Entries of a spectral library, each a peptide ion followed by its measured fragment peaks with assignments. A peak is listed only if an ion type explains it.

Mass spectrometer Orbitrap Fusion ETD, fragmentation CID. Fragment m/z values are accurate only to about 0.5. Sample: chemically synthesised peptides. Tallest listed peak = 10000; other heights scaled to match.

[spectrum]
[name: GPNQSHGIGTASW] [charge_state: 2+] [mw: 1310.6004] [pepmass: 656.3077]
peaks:
- 292.07 ... 2432 (y2)
- 503.20 ... 1005 (y5-H2O)
- 521.29 ... 1792 (y5)
- 554.39 ... 2834 (b12++)
- 621.36 ... 1954 (b6)
- 628.14 ... 1692 (y12++)
- 647.15 ... 10000 (prec-H2O++)
- 691.43 ... 917 (y7)
- 791.41 ... 4006 (b8)
- 792.51 ... 1175 (b8 isotope)
- 915.37 ... 1010 (y9)
- 949.39 ... 2300 (b10)
- 1020.48 ... 3716 (b11)
- 1107.61 ... 1553 (b12)
Confidence in the match: high, 99%

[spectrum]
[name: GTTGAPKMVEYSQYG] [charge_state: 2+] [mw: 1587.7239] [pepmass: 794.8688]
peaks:
- 370.14 ... 648 (b5-H2O)
- 454.16 ... 704 (y4)
- 568.34 ... 511 (b11++)
- 585.38 ... 623 (a7)
- 617.27 ... 861 (y5)
- 675.91 ... 4282 (b13++)
- 744.39 ... 599 (b8)
- 746.35 ... 1009 (y6)
- 748.50 ... 4209 (b14-H2O++)
- 757.47 ... 10000 (b14++ or y14-H2O++)
- 785.62 ... 1508 (prec-H2O++)
- 843.48 ... 1456 (b9)
- 972.45 ... 1508 (b10)
- 1135.57 ... 3359 (b11)
- 1136.57 ... 823 (b11 isotope)
- 1201.55 ... 1624 (y10)
- 1222.55 ... 901 (b12)
- 1350.60 ... 1821 (b13)
- 1351.57 ... 690 (b13 isotope)
Confidence in the match: high, 99%

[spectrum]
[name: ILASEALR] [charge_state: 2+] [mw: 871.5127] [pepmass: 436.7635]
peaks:
- 199.15 ... 2852 (a2)
- 227.14 ... 3459 (b2)
- 298.16 ... 732 (b3)
- 359.20 ... 576 (y3)
- 385.26 ... 514 (b4)
- 427.56 ... 4722 (prec-H2O++)
- 488.25 ... 530 (y4)
- 575.33 ... 1501 (y5)
- 576.35 ... 350 (y5 isotope)
- 646.32 ... 10000 (y6)
- 647.29 ... 1987 (y6 isotope)
- 759.41 ... 512 (y7)
Confidence in the match: high, 99%

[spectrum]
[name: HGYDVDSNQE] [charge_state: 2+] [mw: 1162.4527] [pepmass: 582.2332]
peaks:
- 258.03 ... 1126 (y2-H2O)
- 276.15 ... 1525 (y2)
- 373.15 ... 891 (y3-NH3)
- 390.17 ... 1305 (y3)
- 445.17 ... 1024 (a4)
- 460.13 ... 1028 (y4-NH3)
- 473.23 ... 1200 (b4)
- 477.21 ... 1664 (y4)
- 508.88 ... 10000 (b9++)
- 572.37 ... 7398 (b5)
- 575.26 ... 1431 (y5-NH3)
- 592.19 ... 1904 (y5)
- 687.30 ... 4962 (b6)
- 688.28 ... 1108 (b6 isotope)
- 774.29 ... 3535 (b7)
- 775.29 ... 1010 (b7 isotope)
- 888.33 ... 4242 (b8)
- 889.33 ... 1309 (b8 isotope)
- 1016.41 ... 7681 (b9)
- 1017.39 ... 2171 (b9 isotope)
Confidence in the match: high, 99%